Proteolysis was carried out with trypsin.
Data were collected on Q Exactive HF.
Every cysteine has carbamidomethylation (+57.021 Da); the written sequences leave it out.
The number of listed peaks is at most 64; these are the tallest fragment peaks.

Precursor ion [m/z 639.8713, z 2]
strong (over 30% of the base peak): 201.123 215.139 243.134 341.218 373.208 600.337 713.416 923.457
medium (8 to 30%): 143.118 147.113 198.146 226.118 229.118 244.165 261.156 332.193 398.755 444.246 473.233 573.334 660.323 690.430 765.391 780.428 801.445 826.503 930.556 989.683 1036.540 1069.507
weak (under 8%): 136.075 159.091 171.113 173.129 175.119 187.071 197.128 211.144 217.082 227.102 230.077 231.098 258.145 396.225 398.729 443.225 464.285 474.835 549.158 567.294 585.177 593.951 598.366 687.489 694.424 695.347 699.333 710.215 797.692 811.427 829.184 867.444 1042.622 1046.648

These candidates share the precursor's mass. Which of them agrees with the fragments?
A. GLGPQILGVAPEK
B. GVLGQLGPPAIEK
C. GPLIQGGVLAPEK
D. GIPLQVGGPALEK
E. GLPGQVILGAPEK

A, sequence GLGPQILGVAPEK.

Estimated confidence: 0.99
Explained peaks: 147.113 -> y1 +K, 373.208 -> y3 +PE, 444.246 -> y4 +A, 600.337 -> y6 +GV, 713.416 -> y7 +L, 826.503 -> y8 +I, 171.113 -> b2 +GL, 258.145 -> y2-18, 143.118 -> a2